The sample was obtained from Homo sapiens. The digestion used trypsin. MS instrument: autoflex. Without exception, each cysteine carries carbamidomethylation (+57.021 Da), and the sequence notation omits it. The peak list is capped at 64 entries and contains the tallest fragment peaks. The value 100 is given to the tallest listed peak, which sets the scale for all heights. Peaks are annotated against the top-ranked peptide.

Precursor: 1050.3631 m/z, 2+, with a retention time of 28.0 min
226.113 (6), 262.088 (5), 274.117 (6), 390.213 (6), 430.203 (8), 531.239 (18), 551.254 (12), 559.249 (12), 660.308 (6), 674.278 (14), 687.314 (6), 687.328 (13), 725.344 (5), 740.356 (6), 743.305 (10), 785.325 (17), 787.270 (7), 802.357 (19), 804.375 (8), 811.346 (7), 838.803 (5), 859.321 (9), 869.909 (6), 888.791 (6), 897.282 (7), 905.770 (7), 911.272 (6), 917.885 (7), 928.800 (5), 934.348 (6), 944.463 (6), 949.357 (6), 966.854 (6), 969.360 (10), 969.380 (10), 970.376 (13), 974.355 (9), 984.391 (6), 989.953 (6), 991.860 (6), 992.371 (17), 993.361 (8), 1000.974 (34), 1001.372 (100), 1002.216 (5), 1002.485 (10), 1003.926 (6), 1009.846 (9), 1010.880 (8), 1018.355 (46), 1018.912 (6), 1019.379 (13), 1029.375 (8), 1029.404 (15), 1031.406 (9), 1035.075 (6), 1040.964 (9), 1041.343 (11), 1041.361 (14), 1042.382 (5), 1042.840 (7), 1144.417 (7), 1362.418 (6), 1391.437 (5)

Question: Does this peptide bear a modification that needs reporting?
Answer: Yes, the peptide has phosphorylation on S7 and oxidation on M11.

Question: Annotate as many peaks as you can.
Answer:
  430.203 b3+
  551.254 y4+
  559.249 b4+
  674.278 b5+
  785.325 y6+
  897.282 b14-NH3++
  928.800 y14++
  1001.372 precursor-H3PO4++
  1018.355 precursor-CH4SO++
  1029.404 y8+
  1041.361 precursor-H2O++
  1144.417 y9+

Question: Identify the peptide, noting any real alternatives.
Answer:
1. KDWEDDS(ph)DEDM(ox)SNFDR: 99%